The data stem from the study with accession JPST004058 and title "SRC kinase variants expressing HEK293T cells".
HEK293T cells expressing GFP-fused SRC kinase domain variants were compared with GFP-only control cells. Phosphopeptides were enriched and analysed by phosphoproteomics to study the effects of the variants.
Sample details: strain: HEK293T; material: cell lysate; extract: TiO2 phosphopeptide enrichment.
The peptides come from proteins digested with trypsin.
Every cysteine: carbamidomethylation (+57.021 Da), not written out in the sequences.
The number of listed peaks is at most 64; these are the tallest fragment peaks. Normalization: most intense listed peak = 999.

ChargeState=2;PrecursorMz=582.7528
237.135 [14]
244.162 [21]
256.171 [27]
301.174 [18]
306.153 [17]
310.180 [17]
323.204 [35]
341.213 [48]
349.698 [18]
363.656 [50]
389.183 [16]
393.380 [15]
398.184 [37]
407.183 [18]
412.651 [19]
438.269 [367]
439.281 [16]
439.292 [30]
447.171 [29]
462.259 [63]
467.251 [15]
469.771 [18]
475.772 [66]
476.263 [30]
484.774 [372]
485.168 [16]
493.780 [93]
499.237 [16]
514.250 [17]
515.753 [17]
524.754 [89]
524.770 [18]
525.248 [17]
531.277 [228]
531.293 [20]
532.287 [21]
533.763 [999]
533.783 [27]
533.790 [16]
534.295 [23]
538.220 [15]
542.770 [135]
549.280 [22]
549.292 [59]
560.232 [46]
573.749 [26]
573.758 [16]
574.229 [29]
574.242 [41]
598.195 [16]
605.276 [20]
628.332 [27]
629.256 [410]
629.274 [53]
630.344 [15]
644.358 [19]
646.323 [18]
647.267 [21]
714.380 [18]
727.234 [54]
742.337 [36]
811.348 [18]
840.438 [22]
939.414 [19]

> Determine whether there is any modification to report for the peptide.
Reportable modification: yes; phosphorylation on S3 and phosphorylation on S5.

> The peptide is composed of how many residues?
The peptide is 9 residues long.

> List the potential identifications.
RVS[+79.9663]HS[+79.9663]PPPK
Assignment confidence: 0.99

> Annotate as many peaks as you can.
y2	244.162
y3	341.213
y4	438.269
y5	605.276
y6	742.337
b4	560.232
b5	727.234
b6^2	412.651
y6-98	644.358
y7-98	811.348
b4-98	462.259
b5-98	629.256
b6-98^2	363.656
prec-98^2	533.763
prec-18^2	573.749
prec-17^2	574.242

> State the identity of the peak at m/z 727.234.
The identity of the m/z 727.234 peak is b5: the first 5 residues (RVSHS), charge 1+.